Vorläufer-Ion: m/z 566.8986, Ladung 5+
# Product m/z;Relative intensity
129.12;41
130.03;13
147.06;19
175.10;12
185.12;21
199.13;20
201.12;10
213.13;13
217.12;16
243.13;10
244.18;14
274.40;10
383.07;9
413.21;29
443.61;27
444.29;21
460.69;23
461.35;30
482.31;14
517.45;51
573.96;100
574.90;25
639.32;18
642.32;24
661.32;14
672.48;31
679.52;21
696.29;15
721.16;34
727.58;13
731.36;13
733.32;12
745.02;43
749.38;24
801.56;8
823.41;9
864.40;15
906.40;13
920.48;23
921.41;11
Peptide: KEIAAELGEKNQELIQDPFGHHVAR via the M+1 peak
Probability: 80%
Could also be: KEIAAELGEKNQELIQ[Deamidated]DPFGHHVAR (5%)
Protein's organism: Mus musculus | Observed mass: 2829.457 Da (M+1 peak)
Peak assignments, taking the likeliest candidate: y1+ 175.10; y4+ 482.31; b6+ 642.32; b13++ 721.16; y7+ 823.41; y8+ 920.48; y8+ M+1 921.41

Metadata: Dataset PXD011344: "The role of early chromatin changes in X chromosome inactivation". Origin (species): Mus musculus. Conditions of this sample: strain: TX1072 female embryonic stem cell line or derived clone; material: embryonic stem cell nuclear extract; extract: anti-FLAG immunoprecipitation, on-bead digest. Proteins were subjected to digestion with trypsin. The instrument was Orbitrap Fusion, and the fragmentation method was HCD. Fragment masses are of low resolution, good to about 0.5 m/z.